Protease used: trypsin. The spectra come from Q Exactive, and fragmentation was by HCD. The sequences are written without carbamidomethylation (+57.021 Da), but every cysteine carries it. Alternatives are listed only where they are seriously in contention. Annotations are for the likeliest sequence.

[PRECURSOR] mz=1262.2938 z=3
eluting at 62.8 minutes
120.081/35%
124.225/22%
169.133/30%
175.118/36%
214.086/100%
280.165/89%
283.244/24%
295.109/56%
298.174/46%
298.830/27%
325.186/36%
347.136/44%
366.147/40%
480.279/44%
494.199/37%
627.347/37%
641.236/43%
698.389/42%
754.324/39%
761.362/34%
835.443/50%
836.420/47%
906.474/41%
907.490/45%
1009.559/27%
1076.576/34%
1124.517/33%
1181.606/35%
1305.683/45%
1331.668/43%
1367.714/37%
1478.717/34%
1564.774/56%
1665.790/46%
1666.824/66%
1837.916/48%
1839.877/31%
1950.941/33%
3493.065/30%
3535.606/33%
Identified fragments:
| m/z | ion |
|---|---|
| 480.28 | y4 |
| 627.35 | y5 +F |
| 698.39 | y6 +A |
| 835.44 | y7 +H |
| 906.47 | y8 +A |
| 1076.58 | y10 +AV |
| 1305.68 | y13 +TGA |
| 1564.77 | y16 +SGD |
| 1665.79 | y17 +T |
| 1837.92 | y19 +TA |
| 295.11 | b2 +FM[Oxidation] |
| 366.15 | b3 +A |
| 494.20 | b4 +Q |
| 641.24 | b5 +M[Oxidation] |
| 754.32 | b6 +L |
| 1124.52 | b10 |
| 761.36 | b7-CH4SO |
| 280.17 | internal-PVT-H2O |
| 298.17 | internal-PVT |
| 325.19 | internal-QPV |
| 347.14 | internal-M[Oxidation]AQ |
| 120.08 | imm(F) |
Rank 1: FM[Oxidation]AQM[Oxidation]LAEVAGDQPVTILTATSGDTGAAVAHAFYGLK, 0.90
Formula: C167H262N42O54S2 | Calculated monoisotopic mass: 3783.8488 Da | Precursor mass error: +2.8 ppm | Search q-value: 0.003 | Measured neutral mass: 3783.860 Da